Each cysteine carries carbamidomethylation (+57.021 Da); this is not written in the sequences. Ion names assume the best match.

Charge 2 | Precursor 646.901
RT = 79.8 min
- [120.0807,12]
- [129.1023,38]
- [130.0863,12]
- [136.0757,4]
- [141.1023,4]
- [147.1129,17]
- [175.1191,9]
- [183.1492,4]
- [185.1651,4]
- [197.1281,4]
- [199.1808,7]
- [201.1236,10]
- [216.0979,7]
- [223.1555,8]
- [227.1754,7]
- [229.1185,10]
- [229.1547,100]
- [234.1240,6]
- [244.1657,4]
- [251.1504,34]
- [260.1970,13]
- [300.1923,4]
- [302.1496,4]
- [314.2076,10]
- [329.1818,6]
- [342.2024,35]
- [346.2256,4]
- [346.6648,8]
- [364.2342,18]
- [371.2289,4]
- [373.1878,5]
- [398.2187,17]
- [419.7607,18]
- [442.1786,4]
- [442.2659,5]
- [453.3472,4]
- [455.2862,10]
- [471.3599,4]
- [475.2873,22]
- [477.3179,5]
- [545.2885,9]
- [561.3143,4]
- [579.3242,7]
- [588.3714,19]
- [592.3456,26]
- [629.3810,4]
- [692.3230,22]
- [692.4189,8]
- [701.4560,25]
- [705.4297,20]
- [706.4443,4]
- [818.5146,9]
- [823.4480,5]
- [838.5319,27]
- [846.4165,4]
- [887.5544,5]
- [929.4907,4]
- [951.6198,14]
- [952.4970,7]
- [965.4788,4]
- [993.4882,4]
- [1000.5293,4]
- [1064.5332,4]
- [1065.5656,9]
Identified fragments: y1 = 147.11; y2 = 260.20; y4 = 475.29; y5 = 588.37; y6 = 701.46; y7++ = 419.76; b2 = 229.12; b3 = 342.20; b4 = 455.29; b5 = 592.35; b6 = 705.43; b7 = 818.51; y1-H2O = 129.10; y1-NH3 = 130.09; y3-NH3 = 371.23; a2 = 201.12; a3 = 314.21; int LSQ = 329.18; int ILH = 364.23; int LLSQ = 442.27; int ILHL = 477.32
Candidate: (ac)-SVILHLLSQLK
Confidence: 99%
Modified residues: acetylation on the N-terminus
Molecular formula: C60H105N15O16
Calculated monoisotopic mass: 1291.7864 Da
Explained intensity: 44%
Protein: Oxysterol-binding protein-related protein 11 (OSBPL11, Q9BXB4)
Protein positions: 368-378
Species: Homo sapiens
Measured neutral mass: 1291.787 Da
Residues the ladder does not order: S1-V2, S8-Q9

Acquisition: Taxon: Homo sapiens. Protein cleavage by trypsin. The fragments were produced by HCD.